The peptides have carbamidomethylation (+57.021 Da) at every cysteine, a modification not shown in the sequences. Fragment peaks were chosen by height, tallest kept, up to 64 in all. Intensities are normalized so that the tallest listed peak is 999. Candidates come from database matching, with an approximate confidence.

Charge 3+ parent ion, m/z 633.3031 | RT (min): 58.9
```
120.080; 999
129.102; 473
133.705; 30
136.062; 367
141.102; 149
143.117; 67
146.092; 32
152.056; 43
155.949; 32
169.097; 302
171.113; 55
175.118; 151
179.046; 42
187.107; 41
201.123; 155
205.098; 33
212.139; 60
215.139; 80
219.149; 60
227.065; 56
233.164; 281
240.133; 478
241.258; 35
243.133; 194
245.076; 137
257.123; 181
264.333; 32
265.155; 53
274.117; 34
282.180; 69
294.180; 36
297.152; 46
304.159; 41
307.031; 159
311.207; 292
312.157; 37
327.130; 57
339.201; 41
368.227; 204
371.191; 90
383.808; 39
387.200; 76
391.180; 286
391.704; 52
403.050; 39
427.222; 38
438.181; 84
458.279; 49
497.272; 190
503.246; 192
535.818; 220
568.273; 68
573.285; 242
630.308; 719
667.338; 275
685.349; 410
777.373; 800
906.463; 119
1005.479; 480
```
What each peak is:
391.180 y3 +KED
438.181 y7^2
243.133 b2 +LE
371.191 b3 +Q
685.349 b6 +QSV
245.076 y2-H2O
573.285 y5-H3PO4
327.130 y5-H2O^2
630.308 y6-H3PO4
777.373 y7-H3PO4
568.273 b5-H2O
667.338 b6-H2O
906.463 b9-H2O
215.139 a2
141.102 PA-CO internal
143.117 AV-CO internal
169.097 PA internal
171.113 AV internal
187.107 SV internal
205.098 FG internal
240.133 PAA internal
257.123 QQ internal
339.201 VPAA internal
120.080 imm. F
Likeliest peptide: LEQQSVPAAVFGS[Phospho]LKED (prob. 90%)
Theoretical neutral mass: 1896.8870 Da; Error: +0.2 ppm; Share of listed intensity explained: 58%; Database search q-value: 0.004; Protein match: Pre-mRNA-splicing factor SYF1 (XAB2, Q9HCS7); Taxon: Homo sapiens; Observed mass: 1896.887 Da; Order taken from the database: L1-E2, Q4-V6, P7-V10, F11-L14, K15-D17

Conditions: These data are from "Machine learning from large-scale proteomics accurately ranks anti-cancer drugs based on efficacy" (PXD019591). The specimen is from Homo sapiens. Conditions of this sample: material: cancer cell line. Digestion of the proteins employed trypsin. Data acquired on Q Exactive Plus.